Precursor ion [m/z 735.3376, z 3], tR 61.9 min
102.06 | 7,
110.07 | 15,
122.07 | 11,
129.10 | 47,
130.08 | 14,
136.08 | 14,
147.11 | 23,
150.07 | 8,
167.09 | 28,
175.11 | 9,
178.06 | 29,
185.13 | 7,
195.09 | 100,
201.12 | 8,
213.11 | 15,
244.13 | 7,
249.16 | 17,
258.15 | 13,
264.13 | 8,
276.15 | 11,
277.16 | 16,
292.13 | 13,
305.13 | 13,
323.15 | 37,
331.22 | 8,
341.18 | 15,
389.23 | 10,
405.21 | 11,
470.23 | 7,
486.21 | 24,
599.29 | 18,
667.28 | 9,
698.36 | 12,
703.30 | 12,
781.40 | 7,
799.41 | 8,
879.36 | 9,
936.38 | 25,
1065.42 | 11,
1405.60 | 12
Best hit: GHQYIVTPDKEGPDC[Methylthio]ELEK (99%)
Mass error: -0.7 ppm | Share of listed intensity explained: 82% | Stretches of unproven order: G1-H2, P8-K10, P13-D14, C15-E16
Ions assigned:
102.06 | 7 [Imm-E],
110.07 | 15 [Imm-H],
122.07 | 11 [?],
129.10 | 47 [y_1-H2O+],
130.08 | 14 [y_1-NH3+],
136.08 | 14 [Imm-Y],
147.11 | 23 [y_1+],
150.07 | 8 [?],
167.09 | 28 [a_2+],
175.11 | 9 [?],
178.06 | 29 [?],
185.13 | 7 [?],
195.09 | 100 [b_2+],
201.12 | 8 [?],
213.11 | 15 [?],
244.13 | 7 [?],
249.16 | 17 [?],
258.15 | 13 [y_2-H2O+],
264.13 | 8 [internal QY-CO],
276.15 | 11 [y_2+],
277.16 | 16 [internal YI],
292.13 | 13 [internal QY],
305.13 | 13 [b_3-H2O+],
323.15 | 37 [b_3+],
331.22 | 8 [?],
341.18 | 15 [internal PDK],
389.23 | 10 [y_3+],
405.21 | 11 [internal QYI],
470.23 | 7 [internal PDKE],
486.21 | 24 [b_4+],
599.29 | 18 [b_5+],
667.28 | 9 [y_5+],
698.36 | 12 [b_6+],
703.30 | 12 [y_12++],
781.40 | 7 [b_7-H2O+],
799.41 | 8 [b_7+],
879.36 | 9 [y_7+],
936.38 | 25 [y_8+],
1065.42 | 11 [y_9+],
1405.60 | 12 [y_12+]

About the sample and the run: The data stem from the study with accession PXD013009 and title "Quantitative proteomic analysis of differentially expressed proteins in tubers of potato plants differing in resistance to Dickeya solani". The sample material stems from Solanum tuberosum. Sample conditions: material: tuber tissue. Proteins were subjected to digestion with trypsin. The instrument was Q Exactive.